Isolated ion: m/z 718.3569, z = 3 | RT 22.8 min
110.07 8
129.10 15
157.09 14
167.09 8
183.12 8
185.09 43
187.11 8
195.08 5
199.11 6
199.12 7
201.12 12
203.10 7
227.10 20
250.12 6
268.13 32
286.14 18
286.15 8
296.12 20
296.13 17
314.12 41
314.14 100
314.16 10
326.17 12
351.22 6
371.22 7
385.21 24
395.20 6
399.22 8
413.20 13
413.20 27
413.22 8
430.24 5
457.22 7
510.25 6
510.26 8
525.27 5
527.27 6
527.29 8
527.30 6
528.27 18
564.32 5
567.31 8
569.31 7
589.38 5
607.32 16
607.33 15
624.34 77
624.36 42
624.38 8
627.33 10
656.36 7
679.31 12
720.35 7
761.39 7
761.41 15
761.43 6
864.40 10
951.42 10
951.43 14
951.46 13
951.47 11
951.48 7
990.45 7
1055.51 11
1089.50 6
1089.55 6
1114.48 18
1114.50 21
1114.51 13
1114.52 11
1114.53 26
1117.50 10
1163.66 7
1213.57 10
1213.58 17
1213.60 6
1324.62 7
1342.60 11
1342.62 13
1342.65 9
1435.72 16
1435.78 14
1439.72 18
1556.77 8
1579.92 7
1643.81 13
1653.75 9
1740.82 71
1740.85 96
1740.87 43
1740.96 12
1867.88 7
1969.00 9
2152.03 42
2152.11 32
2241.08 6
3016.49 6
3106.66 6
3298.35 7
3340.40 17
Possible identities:
* SPEVPSTLEVYSCHPPRSPA [99%]
Modifications: none; Formula: C94H145N25O31S; Monoisotopic mass: 2152.0259 Da; Mass error: +10.7 ppm; Bond coverage: 15 of 19; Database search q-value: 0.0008; Protein match: Interleukin-21 receptor (IL21R, Q9HBE5); Species: Homo sapiens; Measured neutral mass: 2152.049 Da
Annotation:
110.07	immonium H
157.09	a2+
167.09	b2-H2O+
185.09	b2+
187.11	y2+
286.14	a3+
296.12	b3-H2O+
314.14	b3+
326.17	internal-PEV
351.22	internal-PPR
385.21	a4+
395.20	b4-H2O+
399.22	internal-PSTL
413.20	b4+
413.22	y4-NH3+
430.24	y4+
510.25	b5+
510.26	y5-NH3+
527.29	y5+
528.27	internal-PSTLE
607.32	y6-NH3+
624.34	y6+
627.33	internal-PSTLEV
761.41	y7+
864.40	y8+
951.46	y9+
1114.51	y10+
1213.58	y11+
1324.62	y12-H2O+
1342.62	y12+
1556.77	y14+
1643.81	y15+
1740.85	y16+
1969.00	y18+

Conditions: The sample material stems from Homo sapiens. The spectra come from peptides that were not subjected to protease digestion. The instrument in this experiment was TripleTOF 5600.